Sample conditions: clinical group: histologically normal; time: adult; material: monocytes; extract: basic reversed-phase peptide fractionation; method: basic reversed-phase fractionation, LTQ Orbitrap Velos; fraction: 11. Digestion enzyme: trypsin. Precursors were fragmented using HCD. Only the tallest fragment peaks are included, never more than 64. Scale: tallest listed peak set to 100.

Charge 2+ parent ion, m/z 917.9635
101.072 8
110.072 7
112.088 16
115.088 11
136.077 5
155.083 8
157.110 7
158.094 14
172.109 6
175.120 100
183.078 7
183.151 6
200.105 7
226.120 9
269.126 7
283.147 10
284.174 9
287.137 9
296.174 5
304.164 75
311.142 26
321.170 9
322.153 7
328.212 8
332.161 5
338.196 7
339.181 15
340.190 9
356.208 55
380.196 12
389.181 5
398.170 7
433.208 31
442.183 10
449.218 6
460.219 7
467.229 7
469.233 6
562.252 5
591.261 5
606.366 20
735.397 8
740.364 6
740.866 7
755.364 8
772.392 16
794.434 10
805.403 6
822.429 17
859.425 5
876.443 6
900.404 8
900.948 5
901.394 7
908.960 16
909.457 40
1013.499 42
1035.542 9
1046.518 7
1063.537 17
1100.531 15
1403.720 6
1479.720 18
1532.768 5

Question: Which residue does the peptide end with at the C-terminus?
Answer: Arginine [R].

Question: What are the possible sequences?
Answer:
1. QARPGPQSPGSPLEEER 0.90

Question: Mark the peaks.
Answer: 101.072: a1, 112.088: R-NH3 immonium, 155.083: PG internal, 157.110: y1-H2O, 158.094: y1-NH3, 172.109: a2, 175.120: y1, 183.078: b2-NH3, 200.105: b2, 226.120: PQ internal, 287.137: y2-NH3, 304.164: y2, 328.212: a3, 338.196: b3-H2O, 339.181: b3-NH3, 340.190: PLE internal, 356.208: b3, 380.196: PGPQ internal, 433.208: y3, 467.229: PGPQS internal, 469.233: PLEE internal, 562.252: y4, 735.397: b7, 740.364: y14^2+, 740.866: y14^2+ isotope, 755.364: y6-NH3, 772.392: y6, 794.434: a8, 805.403: b8-NH3, 822.429: b8, 859.425: y7, 908.960: parent-H2O^2+, 909.457: parent-NH3^2+, 1013.499: y9, 1035.542: a11, 1046.518: b11-NH3, 1063.537: b11, 1100.531: y10, 1479.720: y14